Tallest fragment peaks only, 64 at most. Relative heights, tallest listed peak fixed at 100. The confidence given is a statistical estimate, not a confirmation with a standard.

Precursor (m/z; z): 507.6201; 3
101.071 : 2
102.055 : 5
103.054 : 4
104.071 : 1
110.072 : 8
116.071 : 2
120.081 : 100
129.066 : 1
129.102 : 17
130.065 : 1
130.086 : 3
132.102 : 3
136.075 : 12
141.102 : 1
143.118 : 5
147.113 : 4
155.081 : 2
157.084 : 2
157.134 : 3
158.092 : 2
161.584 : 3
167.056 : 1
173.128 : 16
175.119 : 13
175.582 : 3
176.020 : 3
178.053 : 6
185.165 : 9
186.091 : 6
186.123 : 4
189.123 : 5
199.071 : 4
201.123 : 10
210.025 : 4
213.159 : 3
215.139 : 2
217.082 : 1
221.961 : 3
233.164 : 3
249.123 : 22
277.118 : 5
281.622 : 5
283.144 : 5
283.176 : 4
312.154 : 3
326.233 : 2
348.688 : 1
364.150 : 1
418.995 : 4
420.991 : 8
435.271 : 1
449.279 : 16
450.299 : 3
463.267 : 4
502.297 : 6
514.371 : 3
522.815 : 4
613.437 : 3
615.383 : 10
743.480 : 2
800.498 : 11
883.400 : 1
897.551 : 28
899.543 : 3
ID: FESLFPGKLEVVR
Est. probability: 99%
Chemical formula: C72H113N17O19
Calculated monoisotopic mass: 1519.8399 Da
Share of listed intensity explained: 61%
Source protein: Protein flightless-1 homolog (FLII, Q13045)
Position in protein: 1008-1020
Neutral mass: 1519.838 Da
Order not fixed by the main ion series: F1-E2, E10-V12
Matched peaks: 175.12 y1+ | 502.30 y4+ | 615.38 y5+ | 743.48 y6+ | 800.50 y7+ | 897.55 y8+ | 449.28 y8++ | 522.82 y9++ | 277.12 b2+ | 364.15 b3+ | 158.09 y1-NH3+ | 249.12 a2+ | 155.08 PG internal | 173.13 SL-CO internal | 186.12 GK internal | 199.07 ES-H2O internal | 201.12 SL internal | 217.08 ES internal | 283.18 PGK internal | 102.06 imm E | 120.08 imm F

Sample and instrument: Sample from Homo sapiens. Conditions of this sample: material: peripheral blood mononuclear cells; treatment: inflammatory stimulation plus dexamethasone; extract: cytoplasmic proteins. Protein cleavage by trypsin. Fragment ions were generated by HCD.